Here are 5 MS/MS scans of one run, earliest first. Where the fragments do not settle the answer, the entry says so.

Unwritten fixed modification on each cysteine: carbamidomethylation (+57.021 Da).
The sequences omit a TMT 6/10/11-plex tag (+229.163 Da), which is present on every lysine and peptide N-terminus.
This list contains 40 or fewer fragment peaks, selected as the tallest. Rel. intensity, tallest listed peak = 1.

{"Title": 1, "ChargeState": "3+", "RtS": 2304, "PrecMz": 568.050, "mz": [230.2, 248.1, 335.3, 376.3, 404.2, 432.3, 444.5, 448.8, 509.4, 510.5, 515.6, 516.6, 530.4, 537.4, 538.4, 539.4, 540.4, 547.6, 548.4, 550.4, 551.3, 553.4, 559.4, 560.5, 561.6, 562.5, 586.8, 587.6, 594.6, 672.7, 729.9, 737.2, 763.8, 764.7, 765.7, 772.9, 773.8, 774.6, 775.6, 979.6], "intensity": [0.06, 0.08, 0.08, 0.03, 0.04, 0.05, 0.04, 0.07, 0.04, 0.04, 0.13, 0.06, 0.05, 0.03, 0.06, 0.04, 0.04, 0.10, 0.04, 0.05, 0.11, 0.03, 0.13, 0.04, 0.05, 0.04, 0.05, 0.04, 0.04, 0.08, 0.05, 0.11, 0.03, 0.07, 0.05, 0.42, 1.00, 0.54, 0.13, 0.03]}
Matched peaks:
376.3 y1
530.4 y3
444.5 y4²⁺
672.7 y6²⁺
586.8 b4²⁺
Suggested sequence: EKVKGPK
Chance of being right: 90%
Other possibilities: none close
Calculated monoisotopic mass: 1701.1324 Da
Explained intensity: 6%
Bonds covered: 4 of 6
Order not fixed by the main ion series: K2-V3, G5-P6

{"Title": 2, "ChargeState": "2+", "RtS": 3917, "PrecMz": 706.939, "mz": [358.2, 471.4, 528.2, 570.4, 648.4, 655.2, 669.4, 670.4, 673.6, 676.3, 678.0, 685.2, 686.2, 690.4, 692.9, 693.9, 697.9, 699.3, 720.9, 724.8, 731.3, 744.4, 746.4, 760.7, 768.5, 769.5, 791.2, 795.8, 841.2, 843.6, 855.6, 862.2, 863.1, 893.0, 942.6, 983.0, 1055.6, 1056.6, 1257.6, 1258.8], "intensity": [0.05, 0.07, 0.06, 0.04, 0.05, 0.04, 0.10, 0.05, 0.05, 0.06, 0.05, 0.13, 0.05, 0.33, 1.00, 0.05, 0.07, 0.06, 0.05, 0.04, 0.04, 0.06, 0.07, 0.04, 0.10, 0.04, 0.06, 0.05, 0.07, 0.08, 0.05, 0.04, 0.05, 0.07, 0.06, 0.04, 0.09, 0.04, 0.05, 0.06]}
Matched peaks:
744.4 y6
843.6 y7
942.6 y8
1055.6 y9
358.2 b1
471.4 b2
570.4 b3
669.4 b4
768.5 b5
697.9 precursor-H2O²⁺
670.4 b4 M+1
769.5 b5 M+1
1056.6 y9 M+1
Suggested sequence: QLVVVQQTLR
Chance of being right: 99%
Other possibilities: none close
Calculated monoisotopic mass: 1411.8714 Da
Explained intensity: 24%
Bonds covered: 5 of 9
Order not fixed by the main ion series: Q6-R10

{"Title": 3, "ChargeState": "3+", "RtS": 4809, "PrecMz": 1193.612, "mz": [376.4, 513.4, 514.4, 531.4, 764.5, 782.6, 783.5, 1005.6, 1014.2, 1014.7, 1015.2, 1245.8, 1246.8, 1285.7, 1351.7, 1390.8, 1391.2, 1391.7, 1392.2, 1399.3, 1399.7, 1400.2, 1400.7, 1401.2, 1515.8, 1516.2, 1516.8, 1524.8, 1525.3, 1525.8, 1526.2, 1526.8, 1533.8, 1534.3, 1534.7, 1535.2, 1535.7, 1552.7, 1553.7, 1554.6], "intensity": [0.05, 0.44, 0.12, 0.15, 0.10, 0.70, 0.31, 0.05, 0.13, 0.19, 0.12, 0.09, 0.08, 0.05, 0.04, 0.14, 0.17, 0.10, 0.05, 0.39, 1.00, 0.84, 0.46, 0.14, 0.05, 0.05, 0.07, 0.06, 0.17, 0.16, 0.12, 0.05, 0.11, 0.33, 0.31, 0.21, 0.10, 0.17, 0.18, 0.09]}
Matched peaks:
376.4 y1
513.4 y2
782.6 y5
1014.2 y16²⁺
531.4 b2
1552.7 b11
1399.3 b22²⁺
1534.3 b25²⁺
764.5 y5-H2O
1515.8 y25-H2O²⁺
1534.7 b11-H2O
514.4 y2 M+1
783.5 y5 M+1
1553.7 b11 M+1
Suggested sequence: WDAWSNSHHSDSLLSLRPLHIDGPDHK
Chance of being right: 60%
Other possibilities: something unlisted (prob. 40%)

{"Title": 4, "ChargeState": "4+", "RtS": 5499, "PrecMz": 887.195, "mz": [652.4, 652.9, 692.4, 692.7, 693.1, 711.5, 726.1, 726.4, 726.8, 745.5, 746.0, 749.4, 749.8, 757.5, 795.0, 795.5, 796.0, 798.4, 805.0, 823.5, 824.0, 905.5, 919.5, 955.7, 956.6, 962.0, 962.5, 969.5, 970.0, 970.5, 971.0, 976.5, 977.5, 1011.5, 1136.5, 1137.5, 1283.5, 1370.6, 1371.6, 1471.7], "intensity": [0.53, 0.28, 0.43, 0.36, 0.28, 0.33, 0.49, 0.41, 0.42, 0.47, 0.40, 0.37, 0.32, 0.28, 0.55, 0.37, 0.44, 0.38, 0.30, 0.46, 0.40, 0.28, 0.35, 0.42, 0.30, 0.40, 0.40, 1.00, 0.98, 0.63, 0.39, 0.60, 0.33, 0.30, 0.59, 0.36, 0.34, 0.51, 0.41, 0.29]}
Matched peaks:
919.5 y7
976.5 y8
1136.5 y9
1283.5 y10
1370.6 y11
1471.7 y12
805.0 y13²⁺
652.4 b8²⁺
745.5 b9²⁺
795.0 b10²⁺
823.5 b11²⁺
969.5 b13²⁺
962.0 b21³⁺
977.5 y8 M+1
1137.5 y9 M+1
1371.6 y11 M+1
Suggested sequence: SLKVECGAWVGYEHTSFCGQQFVLER
Chance of being right: 90%
Other possibilities: none close
Calculated monoisotopic mass: 3544.7637 Da
Explained intensity: 44%
Bonds covered: 12 of 25
Order not fixed by the main ion series: S1-A8, Y12-E13, F22-R26

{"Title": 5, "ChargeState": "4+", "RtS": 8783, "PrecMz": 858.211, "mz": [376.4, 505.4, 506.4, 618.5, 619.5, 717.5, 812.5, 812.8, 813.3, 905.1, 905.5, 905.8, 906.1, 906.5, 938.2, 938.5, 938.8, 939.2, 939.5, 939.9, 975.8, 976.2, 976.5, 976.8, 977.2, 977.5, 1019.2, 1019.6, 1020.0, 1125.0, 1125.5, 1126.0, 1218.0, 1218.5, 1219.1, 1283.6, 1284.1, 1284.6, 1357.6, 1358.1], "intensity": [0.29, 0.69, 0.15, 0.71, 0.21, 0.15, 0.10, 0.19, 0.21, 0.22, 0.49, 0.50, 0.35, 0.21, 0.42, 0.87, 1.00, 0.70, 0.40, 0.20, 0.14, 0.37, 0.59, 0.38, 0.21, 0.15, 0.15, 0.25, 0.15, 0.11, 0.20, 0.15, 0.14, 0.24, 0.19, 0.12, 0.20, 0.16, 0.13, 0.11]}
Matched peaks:
376.4 y1
505.4 y2
618.5 y3
717.5 y4
1125.5 b18²⁺
1218.5 b20²⁺
1284.1 b21²⁺
1357.6 b22²⁺
812.5 b6-H2O
506.4 y2 M+1
619.5 y3 M+1
Suggested sequence: SIIVTSGPWVAFEQSNFRGEMFVLEK
Chance of being right: 90%
Other possibilities: none close
Calculated monoisotopic mass: 3428.8208 Da
Explained intensity: 25%
Bonds covered: 7 of 25
Order not fixed by the main ion series: S1-R18, G19-E20

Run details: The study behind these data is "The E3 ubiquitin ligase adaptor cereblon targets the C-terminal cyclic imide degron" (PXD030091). Species listed for the study: Homo sapiens and Bos taurus. The study maps C-terminal cyclic imide post-translational modifications in proteins and tests whether the E3 ligase adaptor cereblon recognises them as degrons. Proteomes of tissues (red blood cells, bovine lens) and human cell lines were profiled by TMT-labelled quantitative proteomics to see how cereblon regulates these modifications globally. Sample details: material: eye lens; extract: tryptic peptides, high-pH reversed-phase fraction; fraction: 4. The peptides result from digestion with trypsin. Measured on Orbitrap Fusion Lumos (CID). The fragment scans are low resolution (about ±0.5 m/z).